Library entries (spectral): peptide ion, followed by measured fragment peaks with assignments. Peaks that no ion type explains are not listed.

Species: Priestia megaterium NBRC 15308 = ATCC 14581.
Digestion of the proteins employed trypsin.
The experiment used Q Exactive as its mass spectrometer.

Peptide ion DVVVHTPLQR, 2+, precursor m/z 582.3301
84.045,14 <immonium Q-NH3> | 86.097,76 <immonium L/I> | 110.071,54 <immonium H> | 175.119,36 <y(1)> | 187.107,77 <a(2)> | 215.103,100 <b(2)> |
237.135,15 <int. VH> | 239.114,12 <int. HT> | 314.171,28 <b(3)> | 416.739,9 <y(7)-H2O++> | 496.287,5 <y(4)-NH3> | 513.314,53 <y(4)> |
614.362,19 <y(5)> | 733.412,59 <y(6)-H2O> | 751.423,38 <y(6)>
Reliability: very high, 99%

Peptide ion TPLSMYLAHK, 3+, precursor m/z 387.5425
84.081,18 <immonium K-NH3> | 86.097,100 <immonium L/I> | 104.054,17 <immonium M> | 110.071,39 <immonium H> | 129.102,22 <y(1)-H2O> | 130.086,9 <y(1)-NH3> |
136.076,89 <immonium Y> | 147.113,8 <y(1)> | 171.113,9 <a(2)> | 173.128,3 <int. LS-CO> | 181.108,4 <int. AH-CO> | 183.149,27 <int. PL-CO> |
199.107,7 <b(2)> | 201.123,5 <int. LS> | 209.104,38 <int. AH> | 211.144,9 <int. PL> | 266.161,20 <y(2)-H2O> | 280.165,10 <int. PLS-H2O> |
284.171,16 <y(2)> | 294.182,4 <b(3)-H2O> | 298.175,14 <int. PLS> | 322.188,5 <int. LAH> | 337.196,5 <y(3)-H2O> | 355.208,17 <y(3)> |
381.213,5 <b(4)-H2O> | 399.224,6 <b(4)> | 468.293,12 <y(4)> | 631.357,2 <y(5)>
Reliability: very high, 99%

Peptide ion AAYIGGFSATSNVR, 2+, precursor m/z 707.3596
115.087,2 <a(2)> | 120.081,6 <immonium F> | 136.076,100 <immonium Y> | 171.113,3 <int. IG> | 175.119,5 <y(1)> | 249.160,14 <int. YI-CO> |
277.155,1 <int. YI> | 306.145,15 <b(3)> | 475.263,3 <y(4)> | 576.310,4 <y(5)> | 647.341,6 <y(6)> | 734.376,13 <y(7)> |
881.441,4 <y(8)> | 938.464,10 <y(9)> | 978.462,1 <y(10)-NH3> | 995.487,34 <y(10)> | 1108.569,2 <y(11)>
Reliability: very high, 99%